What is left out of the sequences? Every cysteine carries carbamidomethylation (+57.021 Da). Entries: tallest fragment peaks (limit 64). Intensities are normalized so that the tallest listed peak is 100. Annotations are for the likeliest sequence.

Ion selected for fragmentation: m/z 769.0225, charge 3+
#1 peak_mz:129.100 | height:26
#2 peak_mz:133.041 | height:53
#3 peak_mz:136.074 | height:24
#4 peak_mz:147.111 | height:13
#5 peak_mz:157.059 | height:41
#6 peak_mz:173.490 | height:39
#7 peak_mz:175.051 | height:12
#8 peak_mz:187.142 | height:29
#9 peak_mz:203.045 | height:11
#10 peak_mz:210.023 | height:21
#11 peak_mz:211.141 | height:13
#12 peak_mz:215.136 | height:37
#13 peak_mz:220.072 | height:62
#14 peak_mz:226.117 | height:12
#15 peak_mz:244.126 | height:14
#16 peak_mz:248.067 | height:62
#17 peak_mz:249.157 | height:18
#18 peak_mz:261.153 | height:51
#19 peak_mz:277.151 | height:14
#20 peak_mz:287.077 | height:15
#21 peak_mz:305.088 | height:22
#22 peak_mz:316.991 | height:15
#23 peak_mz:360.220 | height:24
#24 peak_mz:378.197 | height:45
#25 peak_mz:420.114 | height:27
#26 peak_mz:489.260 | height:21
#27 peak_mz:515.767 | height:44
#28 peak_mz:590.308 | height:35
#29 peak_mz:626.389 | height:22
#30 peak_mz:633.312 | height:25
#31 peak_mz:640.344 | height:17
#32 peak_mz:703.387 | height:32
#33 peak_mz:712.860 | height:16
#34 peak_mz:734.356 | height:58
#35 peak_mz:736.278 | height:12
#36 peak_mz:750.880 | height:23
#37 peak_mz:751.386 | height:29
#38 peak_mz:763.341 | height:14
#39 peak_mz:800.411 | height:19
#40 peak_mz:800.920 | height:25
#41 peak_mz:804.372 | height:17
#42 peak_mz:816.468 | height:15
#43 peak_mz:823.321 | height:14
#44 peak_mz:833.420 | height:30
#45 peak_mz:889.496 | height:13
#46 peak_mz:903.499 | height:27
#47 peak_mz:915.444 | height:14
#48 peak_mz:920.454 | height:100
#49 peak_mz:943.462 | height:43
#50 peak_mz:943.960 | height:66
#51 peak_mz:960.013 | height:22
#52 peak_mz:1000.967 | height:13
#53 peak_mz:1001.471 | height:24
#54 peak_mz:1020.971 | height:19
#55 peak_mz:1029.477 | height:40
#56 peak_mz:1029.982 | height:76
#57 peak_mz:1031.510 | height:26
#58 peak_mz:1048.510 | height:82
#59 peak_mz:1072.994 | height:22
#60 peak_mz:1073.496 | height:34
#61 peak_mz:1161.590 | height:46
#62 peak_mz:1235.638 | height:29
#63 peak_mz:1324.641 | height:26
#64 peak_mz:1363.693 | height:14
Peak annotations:
  147.111 y1
  261.153 y2
  360.220 y3
  489.260 y4
  590.308 y5
  703.387 y6
  816.468 y7
  903.499 y8
  1235.638 y11
  1363.693 y12
  750.880 y13^2
  800.411 y14^2
  943.462 y18^2
  1000.967 y19^2
  1029.477 y20^2
  1072.994 y21^2
  248.067 b2
  305.088 b3
  420.114 b4
  129.100 y1-H2O
  244.126 y2-NH3
  1161.590 y10-NH3
  1020.971 y20-NH3^2
  287.077 b3-H2O
  736.278 b15-H2O^2
  133.041 a1
  220.072 a2
  763.341 prec-NH3^3
  751.386 y13^2 13C
  800.920 y14^2 13C
  943.960 y18^2 13C
  1001.471 y19^2 13C
  1029.982 y20^2 13C
  1073.496 y21^2 13C
Proposed sequence: CSGN[+0.9840]GGGDVHQGFQSLLTEVNK
Estimated probability: 0.99
Elemental formula: C95H149N29O36S | Precursor error: +0.7 ppm | Bonds covered: 16 of 21

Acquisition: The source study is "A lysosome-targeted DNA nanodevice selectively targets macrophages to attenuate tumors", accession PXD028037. The sample derives from Mus musculus. The digesting enzyme was trypsin. Setup: Orbitrap Fusion Lumos, HCD.